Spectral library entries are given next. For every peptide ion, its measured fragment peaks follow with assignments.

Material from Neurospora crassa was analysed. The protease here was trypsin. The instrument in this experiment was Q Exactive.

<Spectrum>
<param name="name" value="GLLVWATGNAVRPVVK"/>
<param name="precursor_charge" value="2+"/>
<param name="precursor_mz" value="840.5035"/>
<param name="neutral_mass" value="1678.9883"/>
<peaks>
  <p mz="101.071" intensity="48"/>
  <p mz="102.055" intensity="92"/>
  <p mz="110.072" intensity="267"/>
  <p mz="116.071" intensity="47"/>
  <p mz="120.081" intensity="150"/>
  <p mz="127.087" intensity="59"/>
  <p mz="129.102" intensity="215" ion="y1-H2O+"/>
  <p mz="130.065" intensity="45"/>
  <p mz="130.086" intensity="121" ion="y1-NH3+"/>
  <p mz="133.043" intensity="48"/>
  <p mz="136.076" intensity="135"/>
  <p mz="143.082" intensity="59"/>
  <p mz="143.118" intensity="134" ion="a2+"/>
  <p mz="147.113" intensity="190" ion="y1+"/>
  <p mz="155.081" intensity="195" ion="int(AT-H2O)"/>
  <p mz="157.134" intensity="143"/>
  <p mz="159.091" intensity="174" ion="immonium W"/>
  <p mz="169.133" intensity="76" ion="int(PV-CO)"/>
  <p mz="171.076" intensity="129"/>
  <p mz="171.091" intensity="76"/>
  <p mz="171.113" intensity="260" ion="b2+"/>
  <p mz="173.092" intensity="157" ion="int(AT)"/>
  <p mz="175.119" intensity="135"/>
  <p mz="183.077" intensity="121"/>
  <p mz="183.112" intensity="46"/>
  <p mz="184.074" intensity="40"/>
  <p mz="185.129" intensity="279"/>
  <p mz="185.165" intensity="153" ion="int(LV-CO)"/>
  <p mz="197.128" intensity="104" ion="int(PV)"/>
  <p mz="199.180" intensity="37"/>
  <p mz="201.087" intensity="74"/>
  <p mz="201.123" intensity="146"/>
  <p mz="207.113" intensity="38"/>
  <p mz="209.104" intensity="57"/>
  <p mz="213.160" intensity="72" ion="int(LV)"/>
  <p mz="217.136" intensity="46"/>
  <p mz="228.114" intensity="103"/>
  <p mz="235.108" intensity="61"/>
  <p mz="239.081" intensity="133"/>
  <p mz="239.175" intensity="173"/>
  <p mz="242.150" intensity="53"/>
  <p mz="246.181" intensity="96" ion="y2+"/>
  <p mz="252.098" intensity="81"/>
  <p mz="256.108" intensity="47"/>
  <p mz="258.091" intensity="43"/>
  <p mz="270.107" intensity="62"/>
  <p mz="274.155" intensity="38"/>
  <p mz="284.197" intensity="1000" ion="b3+"/>
  <p mz="286.156" intensity="61" ion="int(VW)"/>
  <p mz="296.197" intensity="52" ion="int(PVV)"/>
  <p mz="299.139" intensity="37"/>
  <p mz="302.150" intensity="109"/>
  <p mz="306.146" intensity="64"/>
  <p mz="314.172" intensity="79"/>
  <p mz="326.128" intensity="39"/>
  <p mz="344.143" intensity="48"/>
  <p mz="353.147" intensity="58"/>
  <p mz="355.270" intensity="75" ion="a4+"/>
  <p mz="357.192" intensity="72" ion="int(VWA)"/>
  <p mz="383.265" intensity="115" ion="b4+"/>
  <p mz="387.241" intensity="50"/>
  <p mz="401.286" intensity="42"/>
  <p mz="425.254" intensity="37"/>
  <p mz="442.307" intensity="79" ion="y4+"/>
  <p mz="456.262" intensity="47"/>
  <p mz="470.279" intensity="50" ion="int(LVWA)"/>
  <p mz="477.265" intensity="89"/>
  <p mz="527.298" intensity="46"/>
  <p mz="569.346" intensity="52" ion="b5+"/>
  <p mz="576.337" intensity="60"/>
  <p mz="577.325" intensity="48"/>
  <p mz="598.401" intensity="81" ion="y5+"/>
  <p mz="640.379" intensity="43" ion="b6+"/>
  <p mz="640.864" intensity="42" ion="y12-NH3++"/>
  <p mz="647.372" intensity="69"/>
  <p mz="649.378" intensity="66" ion="y12++"/>
  <p mz="659.299" intensity="44"/>
  <p mz="697.471" intensity="52" ion="y6+"/>
  <p mz="741.344" intensity="41"/>
  <p mz="768.505" intensity="41" ion="y7+"/>
  <p mz="784.431" intensity="55"/>
  <p mz="852.361" intensity="43"/>
  <p mz="855.461" intensity="49"/>
  <p mz="856.449" intensity="52"/>
  <p mz="882.558" intensity="50" ion="y8+"/>
  <p mz="900.453" intensity="75"/>
  <p mz="912.510" intensity="39"/>
  <p mz="939.573" intensity="236" ion="y9+"/>
  <p mz="951.443" intensity="43"/>
  <p mz="983.565" intensity="51"/>
  <p mz="1013.522" intensity="45"/>
  <p mz="1023.582" intensity="37"/>
  <p mz="1040.619" intensity="346" ion="y10+"/>
  <p mz="1094.628" intensity="56" ion="y11-NH3+"/>
  <p mz="1111.660" intensity="451" ion="y11+"/>
  <p mz="1168.581" intensity="37"/>
  <p mz="1169.629" intensity="74"/>
  <p mz="1280.705" intensity="49" ion="y12-NH3+"/>
  <p mz="1297.737" intensity="378" ion="y12+"/>
  <p mz="1396.807" intensity="58" ion="y13+"/>
</peaks>
</Spectrum>
Estimated confidence: 0.99

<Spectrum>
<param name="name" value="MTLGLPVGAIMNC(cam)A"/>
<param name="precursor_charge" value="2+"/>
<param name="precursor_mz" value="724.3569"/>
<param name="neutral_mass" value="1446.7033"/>
<peaks>
  <p mz="101.071" intensity="113"/>
  <p mz="102.056" intensity="82"/>
  <p mz="104.053" intensity="585" ion="immonium M"/>
  <p mz="110.072" intensity="312"/>
  <p mz="116.071" intensity="74"/>
  <p mz="120.081" intensity="698"/>
  <p mz="129.102" intensity="435"/>
  <p mz="130.065" intensity="103"/>
  <p mz="130.086" intensity="116"/>
  <p mz="132.077" intensity="356"/>
  <p mz="133.043" intensity="418" ion="immonium C(cam)"/>
  <p mz="136.076" intensity="303"/>
  <p mz="143.118" intensity="123"/>
  <p mz="145.097" intensity="101"/>
  <p mz="147.113" intensity="150"/>
  <p mz="157.133" intensity="80"/>
  <p mz="159.092" intensity="187"/>
  <p mz="159.112" intensity="178"/>
  <p mz="160.079" intensity="153"/>
  <p mz="169.134" intensity="402"/>
  <p mz="171.113" intensity="142"/>
  <p mz="173.092" intensity="67"/>
  <p mz="173.129" intensity="94"/>
  <p mz="175.119" intensity="284"/>
  <p mz="183.149" intensity="154"/>
  <p mz="184.073" intensity="611"/>
  <p mz="185.129" intensity="83"/>
  <p mz="185.165" intensity="77"/>
  <p mz="187.107" intensity="72"/>
  <p mz="187.144" intensity="150"/>
  <p mz="188.038" intensity="83"/>
  <p mz="197.129" intensity="330"/>
  <p mz="199.181" intensity="75"/>
  <p mz="201.123" intensity="100"/>
  <p mz="205.100" intensity="165" ion="a2+"/>
  <p mz="211.144" intensity="164"/>
  <p mz="215.085" intensity="398" ion="b2-H2O+"/>
  <p mz="215.139" intensity="235"/>
  <p mz="217.136" intensity="149"/>
  <p mz="226.119" intensity="129"/>
  <p mz="228.134" intensity="122" ion="int(VGA)"/>
  <p mz="232.075" intensity="233" ion="y2-H2O+"/>
  <p mz="233.059" intensity="218"/>
  <p mz="233.095" intensity="250" ion="b2+"/>
  <p mz="233.165" intensity="120"/>
  <p mz="235.118" intensity="85"/>
  <p mz="238.082" intensity="67"/>
  <p mz="239.175" intensity="70"/>
  <p mz="240.134" intensity="68"/>
  <p mz="242.150" intensity="255" ion="int(GAI)"/>
  <p mz="244.129" intensity="98"/>
  <p mz="245.131" intensity="153"/>
  <p mz="246.090" intensity="246"/>
  <p mz="247.087" intensity="75"/>
  <p mz="250.085" intensity="897" ion="y2+"/>
  <p mz="254.150" intensity="538" ion="int(PVG)"/>
  <p mz="271.176" intensity="69"/>
  <p mz="272.160" intensity="430" ion="int(TLG)"/>
  <p mz="275.081" intensity="414"/>
  <p mz="283.147" intensity="128"/>
  <p mz="284.196" intensity="103" ion="int(LGL)"/>
  <p mz="297.192" intensity="273"/>
  <p mz="301.157" intensity="169"/>
  <p mz="302.156" intensity="88"/>
  <p mz="325.187" intensity="1000" ion="int(PVGA)"/>
  <p mz="328.168" intensity="251" ion="b3-H2O+"/>
  <p mz="330.075" intensity="79"/>
  <p mz="339.201" intensity="77"/>
  <p mz="339.240" intensity="82"/>
  <p mz="347.102" intensity="164" ion="y3-NH3+"/>
  <p mz="357.249" intensity="182"/>
  <p mz="359.174" intensity="140" ion="int(IMN)"/>
  <p mz="364.128" intensity="281" ion="y3+"/>
  <p mz="367.233" intensity="216" ion="int(GLPV)"/>
  <p mz="373.187" intensity="100" ion="int(GAIM)"/>
  <p mz="385.191" intensity="258" ion="b4-H2O+"/>
  <p mz="385.244" intensity="120" ion="int(TLGL)"/>
  <p mz="403.201" intensity="318" ion="b4+"/>
  <p mz="406.121" intensity="162" ion="int(MNC(cam))"/>
  <p mz="410.277" intensity="237"/>
  <p mz="438.271" intensity="489" ion="int(PVGAI)"/>
  <p mz="456.231" intensity="106"/>
  <p mz="470.278" intensity="75"/>
  <p mz="471.265" intensity="103"/>
  <p mz="478.143" intensity="130" ion="y4-NH3+"/>
  <p mz="488.292" intensity="116" ion="a5+"/>
  <p mz="493.318" intensity="112"/>
  <p mz="495.169" intensity="111" ion="y4+"/>
  <p mz="495.293" intensity="96"/>
  <p mz="498.274" intensity="181" ion="b5-H2O+"/>
  <p mz="507.293" intensity="83"/>
  <p mz="516.285" intensity="85" ion="b5+"/>
  <p mz="569.310" intensity="155" ion="int(PVGAIM)"/>
  <p mz="638.328" intensity="68"/>
  <p mz="683.353" intensity="107"/>
  <p mz="708.390" intensity="86"/>
  <p mz="709.378" intensity="67"/>
  <p mz="726.449" intensity="70"/>
  <p mz="840.459" intensity="82" ion="b9+"/>
  <p mz="932.423" intensity="77" ion="y9+"/>
</peaks>
</Spectrum>
Estimated confidence: 0.99